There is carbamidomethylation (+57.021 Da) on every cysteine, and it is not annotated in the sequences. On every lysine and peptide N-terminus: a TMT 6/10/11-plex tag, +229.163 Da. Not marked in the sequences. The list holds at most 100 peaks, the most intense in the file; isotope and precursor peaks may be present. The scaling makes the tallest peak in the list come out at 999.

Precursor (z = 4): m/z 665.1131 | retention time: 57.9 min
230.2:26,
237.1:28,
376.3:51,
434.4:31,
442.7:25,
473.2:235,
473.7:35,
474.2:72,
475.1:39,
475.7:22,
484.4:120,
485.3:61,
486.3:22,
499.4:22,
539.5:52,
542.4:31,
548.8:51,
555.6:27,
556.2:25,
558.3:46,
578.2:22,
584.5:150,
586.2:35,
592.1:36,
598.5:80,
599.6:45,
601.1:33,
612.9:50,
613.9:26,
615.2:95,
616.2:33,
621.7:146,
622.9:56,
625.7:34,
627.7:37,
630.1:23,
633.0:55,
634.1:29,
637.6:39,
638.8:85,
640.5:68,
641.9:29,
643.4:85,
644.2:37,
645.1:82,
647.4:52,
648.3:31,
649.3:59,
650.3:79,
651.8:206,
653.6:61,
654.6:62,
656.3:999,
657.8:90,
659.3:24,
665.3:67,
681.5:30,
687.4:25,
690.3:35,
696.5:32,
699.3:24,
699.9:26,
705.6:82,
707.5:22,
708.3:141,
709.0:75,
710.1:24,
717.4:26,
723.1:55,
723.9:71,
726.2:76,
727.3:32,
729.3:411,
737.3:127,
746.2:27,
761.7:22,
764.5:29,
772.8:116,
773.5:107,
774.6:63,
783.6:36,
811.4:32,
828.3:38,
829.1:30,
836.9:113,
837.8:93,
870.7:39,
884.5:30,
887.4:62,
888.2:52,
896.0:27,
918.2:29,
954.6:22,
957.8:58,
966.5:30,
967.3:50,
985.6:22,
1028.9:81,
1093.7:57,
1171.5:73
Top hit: VGVLQGTTQETFGNEHWAPK (0.99)
PTMs: only the fixed ones | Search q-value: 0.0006 | Protein: Histidine-binding periplasmic protein (hisJ, P0AEU2) | Location: 136-155 | Precursor neutral mass: 2656.423 Da | Order taken from the database: V1-L4, Q5-T7, G13-A18
Peak assignments:
mz,ion
376.3,y1
473.2,y2
584.5,y8++
598.5,b4
621.7,b10++
657.8,y9++
708.3,y10++ or b5-H2O
729.3,b18+++
737.3,b12-H2O++ or b12-NH3++
772.8,y11++
836.9,y12++
884.5,b7
985.6,b8

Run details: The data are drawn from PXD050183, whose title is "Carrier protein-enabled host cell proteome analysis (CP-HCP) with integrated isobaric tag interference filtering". The material is from Escherichia coli. The study tests how a high-abundance recombinant protein (BSA) interferes with quantification of E. coli host cell proteins in TMT-multiplexed carrier-proteome experiments. It compares MS2 and MS3 (SPS with real-time search) acquisition methods and introduces an interference detection channel to flag co-isolation and co-fragmentation. Recorded for this sample: strain: DH5-alpha; material: cell lysate digest; medium: LB broth. Enzyme used for proteolysis: trypsin. Instrument: Orbitrap Fusion (fragmentation by CID). Expect fragment mass errors of up to 0.5 m/z.